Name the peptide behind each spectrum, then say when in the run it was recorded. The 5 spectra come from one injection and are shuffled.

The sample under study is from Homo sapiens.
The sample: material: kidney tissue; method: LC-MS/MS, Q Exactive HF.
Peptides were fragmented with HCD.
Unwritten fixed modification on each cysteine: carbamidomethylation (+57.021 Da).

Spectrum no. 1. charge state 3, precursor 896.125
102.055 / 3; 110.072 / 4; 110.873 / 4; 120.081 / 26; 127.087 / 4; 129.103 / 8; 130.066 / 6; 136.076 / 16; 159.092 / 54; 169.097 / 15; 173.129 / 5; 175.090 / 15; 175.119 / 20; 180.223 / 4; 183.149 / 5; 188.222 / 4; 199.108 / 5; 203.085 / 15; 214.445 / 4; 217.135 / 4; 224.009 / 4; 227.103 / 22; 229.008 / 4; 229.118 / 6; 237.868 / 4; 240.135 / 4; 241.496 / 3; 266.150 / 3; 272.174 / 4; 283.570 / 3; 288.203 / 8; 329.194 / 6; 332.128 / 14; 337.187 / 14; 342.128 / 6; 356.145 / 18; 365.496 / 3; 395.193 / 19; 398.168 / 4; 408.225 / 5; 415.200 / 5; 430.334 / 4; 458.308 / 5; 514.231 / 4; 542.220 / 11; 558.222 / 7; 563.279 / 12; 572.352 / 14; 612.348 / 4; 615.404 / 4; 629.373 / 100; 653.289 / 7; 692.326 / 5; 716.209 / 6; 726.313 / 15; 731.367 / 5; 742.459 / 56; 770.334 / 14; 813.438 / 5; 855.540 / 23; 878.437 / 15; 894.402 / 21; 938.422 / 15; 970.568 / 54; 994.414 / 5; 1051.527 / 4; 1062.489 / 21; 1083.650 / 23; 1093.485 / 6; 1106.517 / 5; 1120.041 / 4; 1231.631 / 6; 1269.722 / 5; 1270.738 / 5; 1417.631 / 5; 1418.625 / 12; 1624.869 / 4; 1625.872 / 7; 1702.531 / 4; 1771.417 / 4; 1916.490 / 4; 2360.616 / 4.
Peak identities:
175.12  y_1 +R
288.20  y_2 +L
458.31  y_4 +GL
572.35  y_5 +N
629.37  y_6 +G
742.46  y_7 +L
855.54  y_8 +I
970.57  y_9 +D
1083.65  y_10 +L
1269.72  y_11 +W
1624.87  y_14 +PEE
203.09  b_2 +AM
332.13  b_3 +E
558.22  b_5 +PE
726.31  b_7 +PA
894.40  b_9 +PA
1062.49  b_11 +PA
1417.63  b_14 +PEE
612.35  y_6-NH3
175.09  a_2
169.10  internal PA
199.11  internal EP-CO
227.10  internal EP
229.12  internal LD
240.14  internal APA
266.15  internal PAP
337.19  internal PAPA
356.15  internal EPE
395.19  internal PEPA
415.20  internal WLD
563.28  internal PEPAPA
770.33  internal PEEWLD
102.06  E immonium
159.09  W immonium
1625.87  y_14 isotope
Potential peptides:
1. AMEPEPAPAPAPEEWLDILGNGLLR - confident
Elution time: 107.2 minutes

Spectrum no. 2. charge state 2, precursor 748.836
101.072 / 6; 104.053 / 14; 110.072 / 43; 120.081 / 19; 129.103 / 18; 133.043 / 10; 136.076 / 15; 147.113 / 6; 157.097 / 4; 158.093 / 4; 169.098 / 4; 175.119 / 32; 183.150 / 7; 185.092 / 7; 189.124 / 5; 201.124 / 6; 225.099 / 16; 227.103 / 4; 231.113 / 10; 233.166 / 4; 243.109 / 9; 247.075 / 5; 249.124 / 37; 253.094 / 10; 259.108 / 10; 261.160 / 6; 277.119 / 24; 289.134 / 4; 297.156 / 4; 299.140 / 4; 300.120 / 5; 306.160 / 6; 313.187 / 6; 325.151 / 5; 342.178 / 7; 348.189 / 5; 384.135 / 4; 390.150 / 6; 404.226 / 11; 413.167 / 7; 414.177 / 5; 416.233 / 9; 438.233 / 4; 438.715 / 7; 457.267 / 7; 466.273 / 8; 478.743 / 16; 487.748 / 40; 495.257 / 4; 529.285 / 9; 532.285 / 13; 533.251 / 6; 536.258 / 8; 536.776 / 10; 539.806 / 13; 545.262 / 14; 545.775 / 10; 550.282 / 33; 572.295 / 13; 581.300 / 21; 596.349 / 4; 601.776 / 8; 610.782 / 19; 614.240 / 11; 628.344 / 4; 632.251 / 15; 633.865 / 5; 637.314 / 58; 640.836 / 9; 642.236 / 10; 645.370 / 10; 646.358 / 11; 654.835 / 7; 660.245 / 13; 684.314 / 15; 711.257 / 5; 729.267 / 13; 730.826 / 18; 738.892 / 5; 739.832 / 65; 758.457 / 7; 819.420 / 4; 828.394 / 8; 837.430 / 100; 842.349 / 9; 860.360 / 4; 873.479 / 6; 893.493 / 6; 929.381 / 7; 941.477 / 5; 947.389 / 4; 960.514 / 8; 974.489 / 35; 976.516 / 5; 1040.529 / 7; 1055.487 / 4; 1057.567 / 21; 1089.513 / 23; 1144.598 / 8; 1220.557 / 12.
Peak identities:
175.12  y_1 +R
306.16  y_2 +M
550.28  y_4 +PF
637.31  y_5 +S
837.43  y_7 +SI
974.49  y_8 +H
487.75  y_8²⁺
1089.51  y_9 +D
545.26  y_9²⁺
1220.56  y_10 +M
610.78  y_10²⁺
684.31  y_11²⁺ +F
277.12  b_2 +EF
660.25  b_5 +MDH
860.36  b_7 +SI
947.39  b_8 +S
158.09  y_1-NH3
289.13  y_2-NH3
533.25  y_4-NH3
819.42  y_7-H2O
478.74  y_8-H2O²⁺
536.26  y_9-H2O²⁺
601.78  y_10-H2O²⁺
259.11  b_2-H2O
390.15  b_3-H2O
642.24  b_5-H2O
729.27  b_6-H2O
842.35  b_7-H2O
929.38  b_8-H2O
249.12  a_2
632.25  a_5
739.83  precursor-H2O²⁺
157.10  internal SP-CO
185.09  internal SP
201.12  internal SI
225.10  internal HS
247.08  internal MD
253.09  internal DH
384.14  internal MDH
104.05  M immonium
110.07  H immonium
120.08  F immonium
Potential peptides:
1. EFMDHSISPFMR - confident
Elution time: 64.9 minutes

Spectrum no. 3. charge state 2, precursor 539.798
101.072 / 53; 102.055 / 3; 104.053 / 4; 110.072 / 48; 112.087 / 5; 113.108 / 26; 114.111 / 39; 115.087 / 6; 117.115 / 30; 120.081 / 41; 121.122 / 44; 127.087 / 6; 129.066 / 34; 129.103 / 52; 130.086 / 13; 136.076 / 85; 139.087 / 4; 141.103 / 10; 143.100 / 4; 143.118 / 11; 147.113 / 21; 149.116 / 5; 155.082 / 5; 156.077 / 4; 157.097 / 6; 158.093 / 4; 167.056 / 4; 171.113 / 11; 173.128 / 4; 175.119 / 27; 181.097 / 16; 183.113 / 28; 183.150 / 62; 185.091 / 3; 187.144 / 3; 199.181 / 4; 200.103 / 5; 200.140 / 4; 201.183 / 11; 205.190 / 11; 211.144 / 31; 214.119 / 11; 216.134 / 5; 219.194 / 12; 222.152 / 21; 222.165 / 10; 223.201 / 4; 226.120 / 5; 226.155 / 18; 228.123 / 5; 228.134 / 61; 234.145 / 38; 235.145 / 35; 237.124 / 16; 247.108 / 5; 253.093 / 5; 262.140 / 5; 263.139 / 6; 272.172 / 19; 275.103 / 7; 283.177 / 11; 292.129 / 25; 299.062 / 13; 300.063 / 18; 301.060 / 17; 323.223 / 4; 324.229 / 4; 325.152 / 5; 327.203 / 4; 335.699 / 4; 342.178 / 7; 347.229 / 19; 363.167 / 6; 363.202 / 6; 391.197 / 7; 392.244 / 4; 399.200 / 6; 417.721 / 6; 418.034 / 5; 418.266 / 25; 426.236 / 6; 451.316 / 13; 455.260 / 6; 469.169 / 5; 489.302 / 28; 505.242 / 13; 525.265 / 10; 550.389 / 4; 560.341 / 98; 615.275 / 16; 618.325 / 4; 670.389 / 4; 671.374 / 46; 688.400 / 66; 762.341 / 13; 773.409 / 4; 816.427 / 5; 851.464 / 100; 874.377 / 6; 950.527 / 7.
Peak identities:
147.11  y_1 +K
234.15  y_2 +S
347.23  y_3 +L
418.27  y_4 +A
489.30  y_5 +A
560.34  y_6 +A
688.40  y_7 +Q
851.46  y_8 +Y
426.24  y_8²⁺
950.53  y_9 +V
129.07  b_2 +GA
228.13  b_3 +V
391.20  b_4 +Y
129.10  y_1-H2O
130.09  y_1-NH3
216.13  y_2-H2O
670.39  y_7-H2O
671.37  y_7-NH3
335.70  y_7-H2O²⁺
417.72  y_8-NH3²⁺
101.07  a_2
200.14  a_3
363.20  a_4
143.12  internal AV-CO
171.11  internal AV
200.10  internal QA
214.12  internal AAA
235.15  internal VY-CO
263.14  internal VY
292.13  internal YQ
327.20  internal AAAL
342.18  internal QAAA
363.17  internal YQA
136.08  Y immonium
Potential peptides:
1. GAVYQAAALSK - confident
Likely interfering peptide: GAPIIGPKPTSQNQFSEHDK (4+), giving b_3 226.12, y_2 262.14, y_3 399.20, y_5 615.28, y_6 762.34
Elution time: 36.2 minutes

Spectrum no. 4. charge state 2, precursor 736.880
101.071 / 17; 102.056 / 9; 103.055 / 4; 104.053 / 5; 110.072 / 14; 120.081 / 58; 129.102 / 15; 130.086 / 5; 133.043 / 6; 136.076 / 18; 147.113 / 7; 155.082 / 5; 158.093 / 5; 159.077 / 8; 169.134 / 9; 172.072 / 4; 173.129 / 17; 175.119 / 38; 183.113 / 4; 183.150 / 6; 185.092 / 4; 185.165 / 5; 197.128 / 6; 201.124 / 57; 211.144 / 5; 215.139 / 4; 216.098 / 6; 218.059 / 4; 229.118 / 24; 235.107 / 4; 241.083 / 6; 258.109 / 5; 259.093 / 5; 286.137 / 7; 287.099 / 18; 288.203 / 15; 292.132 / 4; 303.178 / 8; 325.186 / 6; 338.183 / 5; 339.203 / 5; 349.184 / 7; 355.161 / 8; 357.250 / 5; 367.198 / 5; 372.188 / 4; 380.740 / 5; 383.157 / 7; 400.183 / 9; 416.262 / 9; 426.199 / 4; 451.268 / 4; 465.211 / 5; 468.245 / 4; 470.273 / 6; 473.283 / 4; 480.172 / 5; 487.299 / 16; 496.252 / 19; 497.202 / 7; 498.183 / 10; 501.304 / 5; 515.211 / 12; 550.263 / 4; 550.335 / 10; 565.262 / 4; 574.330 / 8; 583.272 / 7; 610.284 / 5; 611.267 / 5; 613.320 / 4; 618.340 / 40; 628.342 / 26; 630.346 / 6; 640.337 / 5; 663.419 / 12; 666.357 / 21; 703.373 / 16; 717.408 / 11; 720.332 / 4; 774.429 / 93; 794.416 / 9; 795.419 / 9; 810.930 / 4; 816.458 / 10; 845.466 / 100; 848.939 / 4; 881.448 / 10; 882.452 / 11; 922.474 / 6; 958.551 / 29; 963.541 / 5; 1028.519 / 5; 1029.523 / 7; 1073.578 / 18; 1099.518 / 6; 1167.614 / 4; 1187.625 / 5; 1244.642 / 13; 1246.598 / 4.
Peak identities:
175.12  y_1 +R
303.18  y_2 +Q
416.26  y_3 +L
487.30  y_4 +A
618.34  y_5 +M
717.41  y_6 +V
774.43  y_7 +G
845.47  y_8 +A
958.55  y_9 +L
1073.58  y_10 +D
1187.63  y_11 +N
1244.64  y_12 +G
229.12  b_2 +DL
286.14  b_3 +G
400.18  b_4 +N
515.21  b_5 +D
158.09  y_1-NH3
470.27  y_4-NH3
383.16  b_4-NH3
497.20  b_5-H2O
498.18  b_5-NH3
610.28  b_6-H2O
611.27  b_6-NH3
201.12  a_2
372.19  a_4
172.07  internal GN
287.10  internal GND
101.07  Q immonium
104.05  M immonium
Potential peptides:
1. DLGNDLAGVMALQR - confident
Elution time: 82.2 minutes

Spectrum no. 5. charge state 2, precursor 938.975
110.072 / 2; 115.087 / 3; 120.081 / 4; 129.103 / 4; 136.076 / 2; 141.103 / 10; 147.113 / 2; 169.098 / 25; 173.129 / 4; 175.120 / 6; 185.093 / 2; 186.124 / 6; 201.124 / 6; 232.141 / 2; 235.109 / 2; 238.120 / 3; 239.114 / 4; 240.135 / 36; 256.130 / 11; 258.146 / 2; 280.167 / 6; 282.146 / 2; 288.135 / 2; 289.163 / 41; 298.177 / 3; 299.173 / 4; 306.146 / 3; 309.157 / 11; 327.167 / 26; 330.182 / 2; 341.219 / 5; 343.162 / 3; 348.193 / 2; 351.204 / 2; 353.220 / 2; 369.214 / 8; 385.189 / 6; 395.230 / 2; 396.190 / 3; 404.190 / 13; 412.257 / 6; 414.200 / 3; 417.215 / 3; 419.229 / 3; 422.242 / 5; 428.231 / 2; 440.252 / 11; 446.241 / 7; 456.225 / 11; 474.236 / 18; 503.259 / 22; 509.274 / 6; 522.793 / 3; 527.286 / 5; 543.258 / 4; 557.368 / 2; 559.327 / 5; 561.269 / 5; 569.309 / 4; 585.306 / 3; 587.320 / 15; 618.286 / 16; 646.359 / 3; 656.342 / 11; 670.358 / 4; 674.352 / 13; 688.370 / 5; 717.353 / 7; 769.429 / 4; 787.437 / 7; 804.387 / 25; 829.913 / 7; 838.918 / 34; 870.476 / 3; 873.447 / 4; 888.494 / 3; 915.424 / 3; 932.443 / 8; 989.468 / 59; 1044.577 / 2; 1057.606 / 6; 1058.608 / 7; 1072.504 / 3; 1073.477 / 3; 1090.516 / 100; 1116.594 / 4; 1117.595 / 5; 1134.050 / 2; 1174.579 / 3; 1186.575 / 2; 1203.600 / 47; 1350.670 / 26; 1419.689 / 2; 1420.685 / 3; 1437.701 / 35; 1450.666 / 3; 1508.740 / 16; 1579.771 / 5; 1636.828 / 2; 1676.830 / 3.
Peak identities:
175.12  y_1 +R
232.14  y_2 +G
289.16  y_3 +G
404.19  y_4 +D
503.26  y_5 +V
618.29  y_6 +D
717.35  y_7 +V
804.39  y_8 +S
932.44  y_9 +Q
989.47  y_10 +G
1090.52  y_11 +T
1203.60  y_12 +I
1350.67  y_13 +F
1437.70  y_14 +S
1508.74  y_15 +A
1579.77  y_16 +A
1676.83  y_17 +P
838.92  y_17²⁺
201.12  b_2 +LS
298.18  b_3 +P
369.21  b_4 +A
440.25  b_5 +A
527.29  b_6 +S
674.35  b_7 +F
787.44  b_8 +I
888.49  b_9 +T
915.42  y_9-NH3
1072.50  y_11-H2O
1186.58  y_12-NH3
1419.69  y_14-H2O
1420.69  y_14-NH3
829.91  y_17-H2O²⁺
280.17  b_3-H2O
351.20  b_4-H2O
422.24  b_5-H2O
509.27  b_6-H2O
656.34  b_7-H2O
769.43  b_8-H2O
870.48  b_9-H2O
173.13  a_2
341.22  a_4
412.26  a_5
646.36  a_7
141.10  internal PA-CO
169.10  internal PA
185.09  internal SP
235.11  internal SF
238.12  internal SPA-H2O
240.14  internal PAA
256.13  internal SPA
288.14  internal ASF-H2O
306.15  internal ASF
327.17  internal SPAA
330.18  internal SFI-H2O
348.19  internal SFI
419.23  internal ASFI
474.24  internal PAASF
587.32  internal PAASFI
120.08  F immonium
Potential peptides:
1. LSPAASFITGQSVDVDGGR - confident
Elution time: 65.1 minutes